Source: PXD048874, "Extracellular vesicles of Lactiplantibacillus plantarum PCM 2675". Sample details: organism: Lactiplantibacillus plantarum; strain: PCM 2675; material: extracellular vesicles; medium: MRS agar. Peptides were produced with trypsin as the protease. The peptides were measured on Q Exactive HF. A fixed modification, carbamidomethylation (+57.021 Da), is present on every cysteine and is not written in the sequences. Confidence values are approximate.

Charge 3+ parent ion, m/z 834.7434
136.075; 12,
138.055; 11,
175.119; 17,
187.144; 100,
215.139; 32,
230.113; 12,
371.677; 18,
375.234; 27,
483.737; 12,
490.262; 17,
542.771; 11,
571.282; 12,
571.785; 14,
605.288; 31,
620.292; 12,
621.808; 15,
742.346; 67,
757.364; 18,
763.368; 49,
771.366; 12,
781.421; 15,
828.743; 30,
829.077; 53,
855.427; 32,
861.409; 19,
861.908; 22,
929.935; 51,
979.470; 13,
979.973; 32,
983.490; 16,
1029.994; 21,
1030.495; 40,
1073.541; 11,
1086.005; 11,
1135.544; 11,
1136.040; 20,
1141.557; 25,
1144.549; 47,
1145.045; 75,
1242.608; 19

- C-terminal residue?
  Arginine, symbol R.

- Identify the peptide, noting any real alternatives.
  TITQTVHYQSTTGTQLHDDTVR
Certainty: 99%

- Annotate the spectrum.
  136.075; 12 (imm(Y)),
138.055; 11 (?),
175.119; 17 (y1),
187.144; 100 (a2),
215.139; 32 (b2),
230.113; 12 (TQ internal),
371.677; 18 (y6^2),
375.234; 27 (y3),
483.737; 12 (y8-NH3^2),
490.262; 17 (y4),
542.771; 11 (y9^2),
571.282; 12 (y10^2),
571.785; 14 (y10^2 13C),
605.288; 31 (y5),
620.292; 12 (?),
621.808; 15 (y11^2),
742.346; 67 (y6),
757.364; 18 (?),
763.368; 49 (y20^3),
771.366; 12 (y14-NH3^2),
781.421; 15 (b7),
828.743; 30 (p-H2O^3),
829.077; 53 (p-NH3^3),
855.427; 32 (y7),
861.409; 19 (y15^2),
861.908; 22 (y15^2 13C),
929.935; 51 (y16^2),
979.470; 13 (y17^2),
979.973; 32 (?),
983.490; 16 (y8),
1029.994; 21 (y18^2),
1030.495; 40 (y18^2 13C),
1073.541; 11 (?),
1086.005; 11 (?),
1135.544; 11 (y20-H2O^2),
1136.040; 20 (y20-NH3^2),
1141.557; 25 (y10),
1144.549; 47 (y20^2),
1145.045; 75 (y20^2 13C),
1242.608; 19 (y11)